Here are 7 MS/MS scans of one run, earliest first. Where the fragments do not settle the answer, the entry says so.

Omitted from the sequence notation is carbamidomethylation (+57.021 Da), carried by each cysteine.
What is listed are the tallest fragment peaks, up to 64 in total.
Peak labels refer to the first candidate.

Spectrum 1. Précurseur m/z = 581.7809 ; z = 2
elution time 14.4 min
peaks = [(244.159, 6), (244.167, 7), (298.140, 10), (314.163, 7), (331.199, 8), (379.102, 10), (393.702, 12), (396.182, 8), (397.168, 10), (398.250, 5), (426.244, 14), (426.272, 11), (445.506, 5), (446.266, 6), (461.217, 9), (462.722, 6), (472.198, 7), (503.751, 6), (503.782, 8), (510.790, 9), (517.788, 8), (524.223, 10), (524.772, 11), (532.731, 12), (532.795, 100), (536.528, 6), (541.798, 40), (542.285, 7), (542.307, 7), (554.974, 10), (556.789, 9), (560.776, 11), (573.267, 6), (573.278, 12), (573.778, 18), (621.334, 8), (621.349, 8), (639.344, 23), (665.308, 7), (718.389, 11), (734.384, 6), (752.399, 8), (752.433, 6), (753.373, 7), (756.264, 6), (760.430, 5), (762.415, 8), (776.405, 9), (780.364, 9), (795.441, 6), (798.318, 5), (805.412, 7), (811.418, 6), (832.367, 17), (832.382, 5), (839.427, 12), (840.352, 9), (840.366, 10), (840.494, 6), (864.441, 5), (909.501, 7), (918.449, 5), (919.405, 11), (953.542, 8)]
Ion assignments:
244.167  y_2
331.199  y_3
542.285  y_5
639.344  y_6
752.433  y_7
524.223  b_4
832.367  b_7
919.405  b_8
621.334  y_6-H2O
426.244  b_4-H3PO4
734.384  b_7-H3PO4
532.795  prec-H3PO4 2+
573.267  prec-NH3 2+
Best candidate: RSS(+79.97)LPPNSPK
Probability: 0.60
Runners-up: RS(+79.97)SLPPNSPK [0.35]

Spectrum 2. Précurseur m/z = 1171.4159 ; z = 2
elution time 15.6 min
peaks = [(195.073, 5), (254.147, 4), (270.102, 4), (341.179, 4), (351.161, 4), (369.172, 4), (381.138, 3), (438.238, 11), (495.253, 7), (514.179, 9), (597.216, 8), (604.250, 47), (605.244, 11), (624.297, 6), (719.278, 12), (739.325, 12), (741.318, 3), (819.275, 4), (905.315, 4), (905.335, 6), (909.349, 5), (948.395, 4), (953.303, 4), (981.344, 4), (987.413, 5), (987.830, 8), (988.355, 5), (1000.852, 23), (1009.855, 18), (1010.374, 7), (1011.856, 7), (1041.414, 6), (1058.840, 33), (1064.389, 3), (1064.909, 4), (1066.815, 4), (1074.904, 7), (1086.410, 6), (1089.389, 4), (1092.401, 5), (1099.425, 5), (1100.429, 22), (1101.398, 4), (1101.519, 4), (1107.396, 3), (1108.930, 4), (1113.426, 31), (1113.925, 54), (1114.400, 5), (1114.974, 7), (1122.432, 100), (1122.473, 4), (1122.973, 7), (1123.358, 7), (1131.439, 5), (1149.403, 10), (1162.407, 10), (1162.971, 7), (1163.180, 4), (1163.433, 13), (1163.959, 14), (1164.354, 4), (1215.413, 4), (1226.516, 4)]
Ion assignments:
604.250  y_5
719.278  y_6
905.335  y_8
1149.403  y_10
1058.840  y_19 2+
438.238  b_4
495.253  b_5
624.297  b_6
739.325  b_7
1064.389  b_10
597.216  b_11 2+
1009.855  y_19-H3PO4 2+
1114.400  y_20-NH3 2+
1122.432  prec-H3PO4 2+
1162.407  prec-H2O 2+
341.179  int. KPD
514.179  int. PDGED
Best candidate: PKPDGEDTS(+79.97)GEEDADDCPGDR
Probability: 0.50
Runners-up: PKPDGEDT(+79.97)SGEEDADDCPGDR [0.50]

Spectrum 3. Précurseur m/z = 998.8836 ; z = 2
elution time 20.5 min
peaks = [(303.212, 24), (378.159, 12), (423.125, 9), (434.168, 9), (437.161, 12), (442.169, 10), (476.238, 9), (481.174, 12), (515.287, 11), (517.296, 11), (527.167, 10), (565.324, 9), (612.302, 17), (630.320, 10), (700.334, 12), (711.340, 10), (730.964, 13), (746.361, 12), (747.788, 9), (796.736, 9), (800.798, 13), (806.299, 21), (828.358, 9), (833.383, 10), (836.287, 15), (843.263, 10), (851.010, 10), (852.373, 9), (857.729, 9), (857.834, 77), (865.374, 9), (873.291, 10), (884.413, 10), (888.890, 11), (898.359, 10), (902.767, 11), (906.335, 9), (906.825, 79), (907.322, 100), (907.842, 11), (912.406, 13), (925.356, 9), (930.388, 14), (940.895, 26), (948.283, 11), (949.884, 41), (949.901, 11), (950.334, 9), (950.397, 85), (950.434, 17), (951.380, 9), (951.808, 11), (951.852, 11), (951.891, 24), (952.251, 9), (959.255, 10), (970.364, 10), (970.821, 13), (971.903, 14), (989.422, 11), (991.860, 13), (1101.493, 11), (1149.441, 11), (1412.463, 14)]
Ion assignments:
303.212  y_2
515.287  y_4
630.320  y_5
989.422  y_8
906.825  y_15 2+
612.302  y_5-H2O
857.834  y_15-H3PO4 2+
949.901  prec-H3PO4 2+
907.322  y_15 2+ 13C
Best candidate: AIPEES(+79.97)GDEDEDDPDKR
Probability: 0.70
Runners-up: nothing close

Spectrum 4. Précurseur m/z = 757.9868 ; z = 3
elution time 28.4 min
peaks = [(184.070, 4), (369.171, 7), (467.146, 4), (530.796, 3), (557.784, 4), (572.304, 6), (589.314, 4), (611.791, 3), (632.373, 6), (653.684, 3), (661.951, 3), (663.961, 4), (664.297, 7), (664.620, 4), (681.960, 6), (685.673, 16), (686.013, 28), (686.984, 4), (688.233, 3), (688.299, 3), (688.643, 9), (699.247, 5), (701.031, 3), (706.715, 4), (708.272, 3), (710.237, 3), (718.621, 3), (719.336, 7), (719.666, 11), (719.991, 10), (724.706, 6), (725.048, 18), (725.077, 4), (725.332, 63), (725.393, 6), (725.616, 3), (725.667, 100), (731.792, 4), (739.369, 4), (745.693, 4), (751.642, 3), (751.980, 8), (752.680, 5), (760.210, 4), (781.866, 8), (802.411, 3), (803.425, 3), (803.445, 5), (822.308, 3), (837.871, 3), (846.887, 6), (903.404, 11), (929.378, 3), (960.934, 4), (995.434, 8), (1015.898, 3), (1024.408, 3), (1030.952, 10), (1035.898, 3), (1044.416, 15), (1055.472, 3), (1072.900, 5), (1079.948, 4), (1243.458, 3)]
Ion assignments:
632.373  y_6
803.445  y_8
530.796  y_10 2+
781.866  y_14 2+
903.404  y_16 2+
960.934  y_17 2+
1044.416  y_18 2+
1079.948  y_19 2+
467.146  b_4
710.237  b_6
837.871  y_15-NH3 2+
995.434  y_18-H3PO4 2+
1035.898  y_18-NH3 2+
1030.952  y_19-H3PO4 2+
369.171  b_4-H3PO4
1243.458  b_11-H3PO4
725.332  prec-H3PO4 3+
751.980  prec-H2O 3+
725.667  prec-H3PO4 3+ 13C
Best candidate: LAS(+79.97)DNEEEEDEKGNSGSLIR
Probability: 0.90
Runners-up: nothing close

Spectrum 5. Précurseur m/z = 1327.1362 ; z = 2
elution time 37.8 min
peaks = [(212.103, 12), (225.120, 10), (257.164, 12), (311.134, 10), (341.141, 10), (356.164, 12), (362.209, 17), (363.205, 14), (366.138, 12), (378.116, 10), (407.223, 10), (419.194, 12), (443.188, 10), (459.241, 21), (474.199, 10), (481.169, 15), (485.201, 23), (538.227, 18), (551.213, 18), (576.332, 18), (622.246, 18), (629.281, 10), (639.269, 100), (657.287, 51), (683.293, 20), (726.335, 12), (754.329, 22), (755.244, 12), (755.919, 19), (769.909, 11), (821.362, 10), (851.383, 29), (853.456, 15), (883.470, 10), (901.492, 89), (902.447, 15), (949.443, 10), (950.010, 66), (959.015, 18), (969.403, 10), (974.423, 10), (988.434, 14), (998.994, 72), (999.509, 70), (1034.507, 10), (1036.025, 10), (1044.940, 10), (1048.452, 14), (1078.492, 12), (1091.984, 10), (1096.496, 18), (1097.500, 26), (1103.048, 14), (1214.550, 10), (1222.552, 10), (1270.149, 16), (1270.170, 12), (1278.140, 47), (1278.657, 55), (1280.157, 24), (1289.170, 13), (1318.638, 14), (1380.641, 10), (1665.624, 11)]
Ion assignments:
362.209  y_3
576.332  y_5
901.492  y_8
998.994  y_18 2+
1034.507  y_19 2+
212.103  b_2
485.201  b_5
657.287  b_7
754.329  b_8
851.383  b_9
883.470  y_8-H2O
755.919  y_14-H3PO4 2+
950.010  y_18-H3PO4 2+
639.269  b_7-H2O
629.281  a_7
726.335  a_8
1278.140  prec-H3PO4 2+
1318.638  prec-NH3 2+
Best candidate: PNSGETAPPPPSPVS(+79.97)EKPLDTISQK
Probability: 0.60
Runners-up: PNSGETAPPPPS(+79.97)PVSEKPLDTISQK [0.30]

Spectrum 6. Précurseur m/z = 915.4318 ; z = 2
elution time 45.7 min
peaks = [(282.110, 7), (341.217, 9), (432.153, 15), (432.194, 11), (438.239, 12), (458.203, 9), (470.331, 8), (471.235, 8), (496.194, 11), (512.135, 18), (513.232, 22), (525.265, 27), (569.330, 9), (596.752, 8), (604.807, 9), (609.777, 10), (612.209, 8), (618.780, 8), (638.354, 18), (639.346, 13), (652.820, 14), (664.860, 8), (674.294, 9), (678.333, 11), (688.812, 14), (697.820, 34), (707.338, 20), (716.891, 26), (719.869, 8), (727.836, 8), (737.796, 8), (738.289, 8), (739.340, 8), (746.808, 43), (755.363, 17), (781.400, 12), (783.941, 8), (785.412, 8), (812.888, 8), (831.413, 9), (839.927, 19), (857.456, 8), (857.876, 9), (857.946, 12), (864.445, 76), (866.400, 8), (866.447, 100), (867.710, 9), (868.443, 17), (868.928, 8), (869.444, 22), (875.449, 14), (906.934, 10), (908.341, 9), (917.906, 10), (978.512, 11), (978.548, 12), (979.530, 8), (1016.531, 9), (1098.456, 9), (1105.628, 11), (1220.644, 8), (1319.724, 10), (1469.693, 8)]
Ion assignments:
438.239  y_4
525.265  y_5
638.354  y_6
864.445  y_8
1105.628  y_10
716.891  y_13 2+
781.400  y_14 2+
512.135  b_4
513.232  b_5-H3PO4
755.363  b_7-H3PO4
868.443  b_8-H3PO4
866.447  prec-H3PO4 2+
906.934  prec-NH3 2+
Best candidate: S(+79.97)TENVNKLPELSSFGK
Probability: 0.85
Runners-up: ST(+79.97)ENVNKLPELSSFGK [0.15]

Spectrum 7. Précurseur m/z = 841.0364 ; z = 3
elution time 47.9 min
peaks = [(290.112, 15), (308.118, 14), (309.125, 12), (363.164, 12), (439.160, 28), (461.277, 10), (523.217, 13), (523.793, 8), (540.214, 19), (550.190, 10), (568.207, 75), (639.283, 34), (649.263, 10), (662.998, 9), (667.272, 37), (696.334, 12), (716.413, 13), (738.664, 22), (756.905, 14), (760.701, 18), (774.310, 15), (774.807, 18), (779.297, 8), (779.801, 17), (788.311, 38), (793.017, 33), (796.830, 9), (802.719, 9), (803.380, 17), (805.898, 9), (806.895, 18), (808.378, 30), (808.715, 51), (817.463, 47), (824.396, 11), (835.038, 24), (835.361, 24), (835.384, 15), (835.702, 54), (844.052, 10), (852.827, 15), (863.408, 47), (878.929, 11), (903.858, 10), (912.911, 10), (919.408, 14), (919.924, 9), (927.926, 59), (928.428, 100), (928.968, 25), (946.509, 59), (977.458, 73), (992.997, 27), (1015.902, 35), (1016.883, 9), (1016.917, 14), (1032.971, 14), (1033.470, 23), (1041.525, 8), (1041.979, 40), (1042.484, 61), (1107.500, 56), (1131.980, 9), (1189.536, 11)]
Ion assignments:
716.413  y_6
817.463  y_7
946.509  y_8
805.898  y_13 2+
863.408  y_14 2+
927.926  y_15 2+
977.458  y_16 2+
1041.979  y_17 2+
1107.500  y_18 2+
738.664  y_18 3+
439.160  b_4
568.207  b_5
667.272  b_6
788.311  b_13 2+
852.827  b_14 2+
756.905  y_13-H3PO4 2+
878.929  y_15-H3PO4 2+
919.408  y_15-NH3 2+
992.997  y_17-H3PO4 2+
1032.971  y_17-H2O 2+
1033.470  y_17-NH3 2+
290.112  b_3-H2O
550.190  b_5-H2O
649.263  b_6-H2O
779.297  b_13-H2O 2+
779.801  b_13-NH3 2+
540.214  a_5
639.283  a_6
808.378  prec-H3PO4 3+
835.038  prec-H2O 3+
835.361  prec-NH3 3+
523.217  int. YMEV
808.715  prec-H3PO4 3+ 13C
835.702  prec-NH3 3+ 13C
928.428  y_15 2+ 13C
1042.484  y_17 2+ 13C
Best candidate: GSYMEVEDNRS(+79.97)QVETDDLILK
Probability: 0.90
Runners-up: nothing close

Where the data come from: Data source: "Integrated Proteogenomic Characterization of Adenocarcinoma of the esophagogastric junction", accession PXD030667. Source organism: Homo sapiens. Peptides were produced with trypsin as the protease. Spectra were acquired on autoflex.